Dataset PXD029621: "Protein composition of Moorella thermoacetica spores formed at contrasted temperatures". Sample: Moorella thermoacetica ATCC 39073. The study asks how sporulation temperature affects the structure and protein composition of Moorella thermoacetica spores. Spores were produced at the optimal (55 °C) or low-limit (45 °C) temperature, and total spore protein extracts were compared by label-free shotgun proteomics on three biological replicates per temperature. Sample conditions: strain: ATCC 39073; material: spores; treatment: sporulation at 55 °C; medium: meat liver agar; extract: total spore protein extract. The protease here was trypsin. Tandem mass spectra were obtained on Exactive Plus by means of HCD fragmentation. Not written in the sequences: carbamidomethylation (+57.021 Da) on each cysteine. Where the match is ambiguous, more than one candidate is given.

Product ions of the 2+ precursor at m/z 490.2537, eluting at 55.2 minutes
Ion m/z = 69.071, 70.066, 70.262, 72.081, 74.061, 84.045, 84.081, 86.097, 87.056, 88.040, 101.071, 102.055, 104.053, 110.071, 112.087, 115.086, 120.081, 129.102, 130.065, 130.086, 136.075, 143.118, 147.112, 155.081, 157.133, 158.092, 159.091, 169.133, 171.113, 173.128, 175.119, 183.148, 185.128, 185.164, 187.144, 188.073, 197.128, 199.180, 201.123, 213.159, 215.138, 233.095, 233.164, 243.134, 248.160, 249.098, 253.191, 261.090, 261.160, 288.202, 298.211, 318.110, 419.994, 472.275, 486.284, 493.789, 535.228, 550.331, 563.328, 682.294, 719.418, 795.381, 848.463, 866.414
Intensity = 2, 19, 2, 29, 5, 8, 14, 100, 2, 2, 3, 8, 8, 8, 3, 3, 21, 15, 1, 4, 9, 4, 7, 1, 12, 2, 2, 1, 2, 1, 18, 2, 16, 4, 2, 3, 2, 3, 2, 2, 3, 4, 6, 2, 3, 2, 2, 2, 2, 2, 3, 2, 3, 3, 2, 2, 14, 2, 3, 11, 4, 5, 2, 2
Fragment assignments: [(86.097, "Imm-L/I"), (120.081, "Imm-F"), (175.119, "y1"), (185.128, "b2"), (535.228, "y5"), (157.133, "a2"), (682.294, "y6"), (104.053, "Imm-M"), (233.164, "internal-LF-CO"), (795.381, "y7"), (112.087, "Imm-R-NH3"), (298.211, "b3"), (866.414, "y8"), (158.092, "y1-NH3"), (88.040, "Imm-D"), (261.160, "internal-LF")]
Best candidate: LALFGGMDR
Confidence in the match: almost certain, 99%
Modifications: none; Calculated monoisotopic mass: 978.4957 Da; Error: -2.9 ppm; Backbone bonds with an ion: 5 of 8; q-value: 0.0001; Observed mass: 978.493 Da; Stretches of unproven order: G5-D8